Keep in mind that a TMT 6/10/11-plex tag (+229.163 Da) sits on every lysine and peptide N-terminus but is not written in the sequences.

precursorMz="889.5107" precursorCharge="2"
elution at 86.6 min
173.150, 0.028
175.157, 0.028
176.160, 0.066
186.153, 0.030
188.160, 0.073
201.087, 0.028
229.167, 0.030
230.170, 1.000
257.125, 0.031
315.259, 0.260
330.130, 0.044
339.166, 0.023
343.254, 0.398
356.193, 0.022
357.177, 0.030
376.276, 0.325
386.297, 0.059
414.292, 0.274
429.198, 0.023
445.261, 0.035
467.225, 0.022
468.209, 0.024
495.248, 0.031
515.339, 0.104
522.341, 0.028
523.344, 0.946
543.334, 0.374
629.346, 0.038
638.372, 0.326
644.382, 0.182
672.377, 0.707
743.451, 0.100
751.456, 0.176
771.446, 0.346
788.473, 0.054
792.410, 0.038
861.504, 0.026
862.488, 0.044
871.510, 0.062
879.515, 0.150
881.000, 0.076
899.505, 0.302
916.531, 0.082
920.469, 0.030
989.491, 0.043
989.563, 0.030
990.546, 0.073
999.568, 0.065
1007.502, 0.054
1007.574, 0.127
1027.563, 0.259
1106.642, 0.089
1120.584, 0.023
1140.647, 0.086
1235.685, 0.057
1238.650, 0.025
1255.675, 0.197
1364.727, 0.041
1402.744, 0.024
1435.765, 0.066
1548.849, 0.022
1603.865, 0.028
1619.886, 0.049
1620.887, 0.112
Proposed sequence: LAEEVQQIDFK
Certainty: confident
Elemental formula: C75[13C]8H134N16[15N]2O24 | Mass error: +2.3 ppm | Backbone bonds with an ion: 10 of 10 | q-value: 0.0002 | Source protein: Serine protease inhibitor 88Ea (Spn88Ea, Q9VFC2) | Species: Drosophila melanogaster | Neutral mass: 1777.007 Da
Peak identities: 230.170 [intact tag]; 523.344 [y2]; 672.377 [b4]; 343.254 [b1]; 543.334 [b3]; 771.446 [b5]; 638.372 [y3]; 376.276 [y1]; 899.505 [b6]; 414.292 [b2]; 315.259 [a1]; 1027.563 [b7]; 1255.675 [b9]; 644.382 [a4]; 751.456 [y4]; 879.515 [y5]; 1007.574 [y6]; 515.339 [a3]; 743.451 [a5]; 1106.642 [y7]; 1140.647 [b8]; 881.000 [parent-NH3++]; 990.546 [y6-NH3]; 1435.765 [y10]; 999.568 [a7]; 871.510 [a6]; 386.297 [a2]; 1235.685 [y8]; 330.130 [AEE internal]; 862.488 [y5-NH3]; 1364.727 [y9]; 257.125 [QQ internal]; 357.177 [EVQ internal]; 989.563 [y6-H2O]; 201.087 [AE internal]; 861.504 [y5-H2O]; 1238.650 [b9-NH3]; 1402.744 [b10]; 339.166 [EVQ-H2O internal]; 429.198 [AEEV internal]; 356.193 [VQQ internal]

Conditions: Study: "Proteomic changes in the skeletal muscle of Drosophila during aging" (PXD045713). The sample derives from Drosophila melanogaster. Enzymatic digestion was performed using trypsin. Acquisition: HCD on Orbitrap Fusion.